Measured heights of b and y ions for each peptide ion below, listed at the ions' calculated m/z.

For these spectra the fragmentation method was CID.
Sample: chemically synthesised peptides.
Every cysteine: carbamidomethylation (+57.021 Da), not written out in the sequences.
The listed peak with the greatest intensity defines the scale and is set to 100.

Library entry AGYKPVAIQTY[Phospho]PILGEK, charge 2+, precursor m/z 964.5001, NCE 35
[
292.129 (rel. 4.0) "b3"
333.177 (rel. 7.0) "y3"
420.224 (rel. 4.0) "b4"
446.261 (rel. 10.0) "y4"
464.766 (rel. 1.0) "b9^2"
517.277 (rel. 2.0) "b5"
559.345 (rel. 3.0) "y5"
616.345 (rel. 17.0) "b6"
636.805 (rel. 3.0) "b11^2"
656.398 (rel. 25.0) "y6"
685.331 (rel. 2.0) "b12^2"
687.382 (rel. 16.0) "b7"
706.365 (rel. 1.0) "y12^2"
741.873 (rel. 2.0) "b13^2"
754.892 (rel. 12.0) "y13^2"
798.415 (rel. 2.0) "b14^2"
800.466 (rel. 41.0) "b8"
818.939 (rel. 21.0) "y14^2"
826.926 (rel. 4.0) "b15^2"
891.447 (rel. 10.0) "b16^2"
899.427 (rel. 12.0) "y7"
900.471 (rel. 23.0) "y15^2"
928.525 (rel. 19.0) "b9"
1000.475 (rel. 22.0) "y8"
1029.573 (rel. 7.0) "b10"
1128.534 (rel. 3.0) "y9"
1241.618 (rel. 29.0) "y10"
1272.602 (rel. 13.0) "b11"
1312.655 (rel. 34.0) "y11"
1369.655 (rel. 1.0) "b12"
1411.723 (rel. 12.0) "y12"
1482.739 (rel. 7.0) "b13"
1508.776 (rel. 100.0) "y13"
1595.823 (rel. 13.0) "b14"
1652.845 (rel. 2.0) "b15"
1781.887 (rel. 2.0) "b16"
]

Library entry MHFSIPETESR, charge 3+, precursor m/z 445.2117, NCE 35
[
246.624 (rel. 4.0) "y4^2"
262.151 (rel. 4.0) "y2"
269.107 (rel. 4.0) "b2"
308.649 (rel. 3.0) "b5^2"
357.176 (rel. 7.0) "b6^2"
359.672 (rel. 100.0) "y6^2"
391.194 (rel. 6.0) "y3"
416.175 (rel. 2.0) "b3"
421.697 (rel. 14.0) "b7^2"
459.730 (rel. 1.0) "y8^2"
472.221 (rel. 6.0) "b8^2"
492.241 (rel. 13.0) "y4"
503.207 (rel. 3.0) "b4"
536.742 (rel. 2.0) "b9^2"
580.258 (rel. 1.0) "b10^2"
616.291 (rel. 50.0) "b5"
621.284 (rel. 4.0) "y5"
718.337 (rel. 5.0) "y6"
842.387 (rel. 2.0) "b7"
]

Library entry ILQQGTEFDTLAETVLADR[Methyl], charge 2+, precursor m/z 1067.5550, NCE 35
[
304.162 (rel. 2.0) "y2"
355.234 (rel. 7.0) "b3"
375.199 (rel. 18.0) "y3"
483.293 (rel. 8.0) "b4"
488.283 (rel. 40.0) "y4"
540.314 (rel. 4.0) "b5"
587.351 (rel. 16.0) "y5"
641.362 (rel. 6.0) "b6"
688.399 (rel. 45.0) "y6"
770.404 (rel. 16.0) "b7"
817.441 (rel. 59.0) "y7"
888.479 (rel. 100.0) "y8"
890.442 (rel. 38.0) "y16^2"
917.473 (rel. 15.0) "b8"
954.471 (rel. 37.0) "y17^2"
1001.563 (rel. 34.0) "y9"
1011.013 (rel. 9.0) "y18^2"
1032.500 (rel. 24.0) "b9"
1102.610 (rel. 41.0) "y10"
1133.547 (rel. 9.0) "b10"
1217.637 (rel. 62.0) "y11"
1246.631 (rel. 28.0) "b11"
1317.668 (rel. 18.0) "b12"
1364.706 (rel. 79.0) "y12"
1446.711 (rel. 15.0) "b13"
1493.748 (rel. 32.0) "y13"
1547.759 (rel. 7.0) "b14"
1594.796 (rel. 18.0) "y14"
1646.827 (rel. 7.0) "b15"
1651.817 (rel. 39.0) "y15"
1759.911 (rel. 9.0) "b16"
1779.876 (rel. 9.0) "y16"
1830.948 (rel. 5.0) "b17"
1945.975 (rel. 3.0) "b18"
]

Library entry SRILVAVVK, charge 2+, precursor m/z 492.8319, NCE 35
[
147.113 (rel. 11.0) "y1"
208.647 (rel. 1.0) "y4^2"
244.140 (rel. 4.0) "b2"
246.181 (rel. 22.0) "y2"
320.711 (rel. 6.0) "b6^2"
345.250 (rel. 6.0) "y3"
370.245 (rel. 7.0) "b7^2"
371.265 (rel. 1.0) "y7^2"
416.287 (rel. 9.0) "y4"
419.779 (rel. 2.0) "b8^2"
449.316 (rel. 3.0) "y8^2"
470.309 (rel. 10.0) "b4"
515.355 (rel. 4.0) "y5"
569.377 (rel. 9.0) "b5"
628.439 (rel. 4.0) "y6"
640.414 (rel. 34.0) "b6"
739.482 (rel. 100.0) "b7"
741.523 (rel. 10.0) "y7"
838.551 (rel. 78.0) "b8"
]

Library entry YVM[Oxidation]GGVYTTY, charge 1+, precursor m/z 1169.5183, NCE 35
[
410.174 (rel. 4.9) "b3"
467.196 (rel. 2.5) "b4"
524.217 (rel. 32.1) "b5"
547.240 (rel. 4.9) "y4"
623.286 (rel. 88.9) "b6"
646.308 (rel. 2.5) "y5"
703.330 (rel. 1.2) "y6"
760.351 (rel. 14.8) "y7"
786.349 (rel. 100.0) "b7"
887.397 (rel. 51.9) "b8"
907.387 (rel. 37.0) "y8"
988.444 (rel. 76.6) "b9"
1006.455 (rel. 11.1) "y9"
]

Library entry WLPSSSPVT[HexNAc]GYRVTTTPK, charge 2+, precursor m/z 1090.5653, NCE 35
[
547.309 (rel. 1.0) "y5"
658.320 (rel. 1.0) "b6"
761.909 (rel. 1.0) "y12^2"
802.478 (rel. 3.0) "y7"
817.415 (rel. 4.0) "b13^2"
854.441 (rel. 1.0) "b8"
867.938 (rel. 1.0) "b14^2"
940.984 (rel. 100.0) "y16^2"
997.526 (rel. 3.0) "y17^2"
1022.563 (rel. 4.0) "y9"
1326.690 (rel. 3.0) "y10"
1522.811 (rel. 9.0) "y12"
1609.843 (rel. 3.0) "y13"
1633.822 (rel. 1.0) "b13"
1696.875 (rel. 1.0) "y14"
1734.870 (rel. 8.0) "b14"
1880.960 (rel. 3.0) "y16"
1936.965 (rel. 3.0) "b16"
]

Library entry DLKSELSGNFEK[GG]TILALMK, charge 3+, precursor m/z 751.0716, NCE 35
[
229.118 (rel. 3.1) "b2"
278.153 (rel. 18.7) "y2"
357.213 (rel. 6.2) "b3"
387.206 (rel. 6.2) "b7^2"
391.237 (rel. 21.9) "y3"
444.245 (rel. 9.4) "b4"
462.274 (rel. 46.9) "y4"
472.738 (rel. 6.2) "b9^2"
516.318 (rel. 28.1) "y8^2"
546.272 (rel. 12.5) "b10^2"
573.288 (rel. 12.5) "b5"
575.359 (rel. 53.1) "y5"
580.839 (rel. 15.6) "y9^2"
610.793 (rel. 6.2) "b11^2"
654.373 (rel. 53.1) "y10^2"
686.372 (rel. 53.1) "b6"
688.443 (rel. 53.1) "y6"
711.395 (rel. 21.9) "y11^2"
731.862 (rel. 59.3) "b12^2"
739.905 (rel. 40.6) "y12^2"
773.404 (rel. 25.0) "b7"
782.386 (rel. 15.6) "b13^2"
783.421 (rel. 59.3) "y13^2"
789.490 (rel. 100.0) "y7"
830.425 (rel. 12.5) "b8"
838.928 (rel. 15.6) "b14^2"
839.963 (rel. 50.0) "y14^2"
895.470 (rel. 15.6) "b15^2"
904.485 (rel. 28.1) "y15^2"
930.989 (rel. 25.0) "b16^2"
944.468 (rel. 28.1) "b9"
948.001 (rel. 78.1) "y16^2"
987.531 (rel. 37.5) "b17^2"
1012.048 (rel. 31.2) "y17^2"
1031.628 (rel. 40.6) "y8"
1053.051 (rel. 12.5) "b18^2"
1091.537 (rel. 18.7) "b10"
1160.671 (rel. 15.6) "y9"
1220.579 (rel. 21.9) "b11"
1307.739 (rel. 6.2) "y10"
]

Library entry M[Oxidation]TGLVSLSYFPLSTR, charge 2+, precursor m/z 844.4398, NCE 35
[
249.090 (rel. 4.0) "b2"
276.167 (rel. 2.0) "y2"
306.112 (rel. 4.0) "b3"
363.199 (rel. 6.0) "y3"
419.196 (rel. 13.0) "b4"
476.283 (rel. 2.0) "y4"
518.264 (rel. 17.0) "b5"
573.336 (rel. 81.0) "y5"
605.296 (rel. 5.0) "b6"
691.888 (rel. 1.0) "y12^2"
718.380 (rel. 11.0) "b7"
720.404 (rel. 60.0) "y6"
770.922 (rel. 1.0) "y14^2"
805.412 (rel. 8.0) "b8"
883.467 (rel. 38.0) "y7"
968.476 (rel. 7.0) "b9"
970.499 (rel. 78.0) "y8"
1083.583 (rel. 25.0) "y9"
1115.544 (rel. 21.0) "b10"
1170.615 (rel. 100.0) "y10"
1269.684 (rel. 35.0) "y11"
1325.681 (rel. 5.0) "b12"
1382.768 (rel. 3.0) "y12"
1412.713 (rel. 2.0) "b13"
1439.789 (rel. 5.0) "y13"
1513.761 (rel. 1.0) "b14"
]

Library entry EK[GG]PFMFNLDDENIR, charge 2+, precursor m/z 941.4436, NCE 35
[
372.188 (rel. 16.0) "b2"
402.246 (rel. 3.0) "y3"
531.289 (rel. 12.0) "y4"
616.309 (rel. 1.0) "b4"
646.315 (rel. 14.0) "y5"
740.824 (rel. 1.0) "b11^2"
747.349 (rel. 7.0) "b5"
755.853 (rel. 43.0) "y12^2"
761.342 (rel. 17.0) "y6"
797.846 (rel. 1.0) "b12^2"
874.427 (rel. 12.0) "y7"
876.922 (rel. 18.0) "y13^2"
894.418 (rel. 5.0) "b6"
988.469 (rel. 27.0) "y8"
1008.461 (rel. 1.0) "b7"
1121.545 (rel. 3.0) "b8"
1135.538 (rel. 31.0) "y9"
1236.572 (rel. 2.0) "b9"
1266.578 (rel. 13.0) "y10"
1351.599 (rel. 3.0) "b10"
1413.647 (rel. 2.0) "y11"
1510.699 (rel. 100.0) "y12"
1707.768 (rel. 2.0) "b13"
]

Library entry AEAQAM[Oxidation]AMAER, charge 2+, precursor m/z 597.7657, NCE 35
[
175.119 (rel. 2.0) "y1"
201.087 (rel. 11.0) "b2"
272.124 (rel. 7.0) "b3"
289.142 (rel. 2.0) "y5^2"
304.162 (rel. 10.0) "y2"
375.199 (rel. 35.0) "y3"
398.178 (rel. 2.0) "y7^2"
400.183 (rel. 7.0) "b4"
462.207 (rel. 10.0) "y8^2"
471.220 (rel. 8.0) "b5"
497.726 (rel. 100.0) "y9^2"
506.239 (rel. 19.0) "y4"
562.247 (rel. 4.0) "y10^2"
577.276 (rel. 24.0) "y5"
618.255 (rel. 8.0) "b6"
689.292 (rel. 9.0) "b7"
724.312 (rel. 31.0) "y6"
795.349 (rel. 64.0) "y7"
820.333 (rel. 20.0) "b8"
891.370 (rel. 10.0) "b9"
923.407 (rel. 16.0) "y8"
994.444 (rel. 17.0) "y9"
1020.412 (rel. 9.0) "b10"
]

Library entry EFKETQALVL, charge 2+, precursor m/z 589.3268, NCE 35
[
231.170 (rel. 10.0) "y2"
344.254 (rel. 1.0) "y3"
382.185 (rel. 1.0) "b6^2"
405.213 (rel. 6.0) "b3"
415.292 (rel. 2.0) "y4"
474.245 (rel. 15.0) "b8^2"
523.779 (rel. 100.0) "b9^2"
524.805 (rel. 16.0) "y9^2"
543.350 (rel. 4.0) "y5"
763.362 (rel. 3.0) "b6"
834.399 (rel. 2.0) "b7"
901.535 (rel. 1.0) "y8"
947.483 (rel. 19.0) "b8"
1046.552 (rel. 3.0) "b9"
]